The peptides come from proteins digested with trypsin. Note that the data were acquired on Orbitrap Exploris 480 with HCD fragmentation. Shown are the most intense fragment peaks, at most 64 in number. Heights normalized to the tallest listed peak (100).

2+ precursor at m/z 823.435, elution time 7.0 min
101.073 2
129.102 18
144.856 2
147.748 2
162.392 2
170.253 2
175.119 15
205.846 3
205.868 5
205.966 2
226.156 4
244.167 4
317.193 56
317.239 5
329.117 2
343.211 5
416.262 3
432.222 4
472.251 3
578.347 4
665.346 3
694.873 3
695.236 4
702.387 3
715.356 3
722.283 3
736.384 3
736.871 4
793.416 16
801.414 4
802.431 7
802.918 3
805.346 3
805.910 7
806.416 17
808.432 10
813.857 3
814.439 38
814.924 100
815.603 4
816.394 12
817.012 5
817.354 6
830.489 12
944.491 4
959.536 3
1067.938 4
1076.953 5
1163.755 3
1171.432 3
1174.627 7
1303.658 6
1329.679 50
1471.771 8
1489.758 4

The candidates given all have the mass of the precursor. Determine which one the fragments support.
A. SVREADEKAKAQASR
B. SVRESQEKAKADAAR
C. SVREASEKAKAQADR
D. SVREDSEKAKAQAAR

B, SVRESQEKAKADAAR. b and y ions that find a matching peak: 7 for A, 16 for B, 7 for C and 10 for D.

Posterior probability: 0.99
What each peak is: {"814.924": "p-NH3²⁺", "317.193": "y3", "1329.679": "b12", "814.439": "p-H2O²⁺", "175.119": "y1", "816.394": "b7", "830.489": "y8", "1471.771": "b14", "1174.627": "y11", "1303.658": "y12", "343.211": "b3", "944.491": "b8", "432.222": "y4", "702.387": "y7", "472.251": "b4", "665.346": "b12²⁺", "736.384": "b14²⁺", "959.536": "y9", "101.073": "imm(Q)"}